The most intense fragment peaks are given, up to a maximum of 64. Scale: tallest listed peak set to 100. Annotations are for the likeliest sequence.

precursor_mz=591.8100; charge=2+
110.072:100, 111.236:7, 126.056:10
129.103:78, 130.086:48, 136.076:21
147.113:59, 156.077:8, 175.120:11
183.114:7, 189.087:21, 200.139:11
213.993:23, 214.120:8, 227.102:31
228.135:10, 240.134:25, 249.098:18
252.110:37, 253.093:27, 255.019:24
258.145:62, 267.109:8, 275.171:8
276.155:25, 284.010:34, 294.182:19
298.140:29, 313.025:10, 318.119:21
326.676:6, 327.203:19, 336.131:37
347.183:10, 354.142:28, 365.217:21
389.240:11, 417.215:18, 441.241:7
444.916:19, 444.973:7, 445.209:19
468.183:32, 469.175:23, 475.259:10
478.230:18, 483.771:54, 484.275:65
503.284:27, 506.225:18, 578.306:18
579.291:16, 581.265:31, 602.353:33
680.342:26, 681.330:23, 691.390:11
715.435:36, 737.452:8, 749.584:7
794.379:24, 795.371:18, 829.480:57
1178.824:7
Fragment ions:
147.11  y1 +K
276.16  y2 +Q[Deamidated]
389.24  y3 +I
503.28  y4 +N
602.35  y5 +V
715.44  y6 +L
829.48  y7 +N
483.77  y8++ +H
354.14  b3 +SEH
468.18  b4 +N
581.27  b5 +L
680.34  b6 +V
794.38  b7 +N
129.10  y1-H2O
130.09  y1-NH3
258.15  y2-H2O
475.26  y8-NH3++
336.13  b3-H2O
189.09  a2
200.14  NL-CO internal
214.12  VN internal
228.14  NL internal
249.10  EH-H2O internal
252.11  HN internal
267.11  EH internal
327.20  NLV internal
110.07  imm. H
484.28  y8++ isotope
Best hit: SEHNLVNIQ[Deamidated]K (0.98)
Modified residues: deamidation on Q9
Theoretical neutral mass: 1181.6041 Da
Intensity explained: 62%
Species: Homo sapiens
Observed mass: 1181.605 Da
Order not shown by the fragments: S1-E2

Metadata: Source species: Homo sapiens. Cleaved with trypsin. Fragmentation used: HCD.